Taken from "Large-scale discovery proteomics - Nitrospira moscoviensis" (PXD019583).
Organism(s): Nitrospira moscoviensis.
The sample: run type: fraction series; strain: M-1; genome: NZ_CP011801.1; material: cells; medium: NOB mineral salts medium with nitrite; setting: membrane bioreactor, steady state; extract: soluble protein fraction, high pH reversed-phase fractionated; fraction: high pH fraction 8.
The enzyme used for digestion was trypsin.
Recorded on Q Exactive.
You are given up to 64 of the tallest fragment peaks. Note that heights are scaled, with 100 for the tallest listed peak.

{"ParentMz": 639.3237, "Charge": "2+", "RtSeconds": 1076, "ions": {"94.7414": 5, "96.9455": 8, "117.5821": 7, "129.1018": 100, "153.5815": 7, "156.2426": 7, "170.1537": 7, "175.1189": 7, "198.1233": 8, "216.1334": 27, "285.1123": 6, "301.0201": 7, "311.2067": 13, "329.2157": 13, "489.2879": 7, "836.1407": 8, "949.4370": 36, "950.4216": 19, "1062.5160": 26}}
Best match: SKLSEEDRWK
Estimated confidence: probable, 90%
PTMs: none
Theoretical neutral mass: 1276.6412 Da
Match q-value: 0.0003
Protein match: Putative Cytochrome c (NITMOv2_0731, A0A0K2G980)
Position in protein: 127-136
Neutral mass: 1276.633 Da
Order not shown by the fragments: S1-K2, S4-D7, R8-K10
Peak labels: 489.2879 y(3) | 949.4370 y(7) | 1062.5160 y(8) | 216.1334 b(2) | 329.2157 b(3) | 129.1018 y(1)-H2O | 198.1233 b(2)-H2O | 311.2067 b(3)-H2O